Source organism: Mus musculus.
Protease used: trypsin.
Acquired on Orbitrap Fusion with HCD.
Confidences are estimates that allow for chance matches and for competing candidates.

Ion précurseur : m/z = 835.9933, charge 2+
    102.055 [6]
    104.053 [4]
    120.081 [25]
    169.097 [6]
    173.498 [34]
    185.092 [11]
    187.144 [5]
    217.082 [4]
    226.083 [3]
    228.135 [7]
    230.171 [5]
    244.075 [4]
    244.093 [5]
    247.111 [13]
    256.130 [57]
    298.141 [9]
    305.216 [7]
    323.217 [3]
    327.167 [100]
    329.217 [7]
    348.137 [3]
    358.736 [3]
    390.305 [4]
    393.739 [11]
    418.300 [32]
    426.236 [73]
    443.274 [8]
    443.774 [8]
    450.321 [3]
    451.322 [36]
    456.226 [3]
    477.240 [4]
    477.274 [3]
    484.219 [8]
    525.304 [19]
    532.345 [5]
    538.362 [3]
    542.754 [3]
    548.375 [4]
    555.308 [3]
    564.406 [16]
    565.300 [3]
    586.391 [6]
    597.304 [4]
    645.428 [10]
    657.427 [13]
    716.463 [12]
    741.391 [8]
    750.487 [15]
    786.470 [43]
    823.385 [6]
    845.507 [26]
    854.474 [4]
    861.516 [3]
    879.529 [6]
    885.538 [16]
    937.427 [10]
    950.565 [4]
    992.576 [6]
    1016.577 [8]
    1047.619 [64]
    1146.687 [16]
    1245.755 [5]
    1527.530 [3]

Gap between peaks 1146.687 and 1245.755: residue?
Delta = 99.068; match: valine (V) (residue mass 99.068).

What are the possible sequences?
{"(ac)-AAAAVVVPAEWIK(tmtpro)": 0.99}

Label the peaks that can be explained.
y1 = 451.322; y2 = 564.406; y3 = 750.487; y4 = 879.529; y5 = 950.565; y6 = 1047.619; y7 = 1146.687; y8 = 1245.755; b2 = 185.092; b3 = 256.130; b4 = 327.167; b5 = 426.236; b6 = 525.304; y4-H2O = 861.516; a3 = 228.135; internal PA = 169.097; internal PAE = 298.141; internal PAEW = 484.219; internal PAEWI = 597.304; immonium E = 102.055; intact tag = 305.216
Probably co-isolated: (tmtpro)-LNLAEFLNEDTS/2 at m/z 835.44, with b2 = 532.345; b3 = 645.428; b4 = 716.463; b5 = 845.507; b6 = 992.576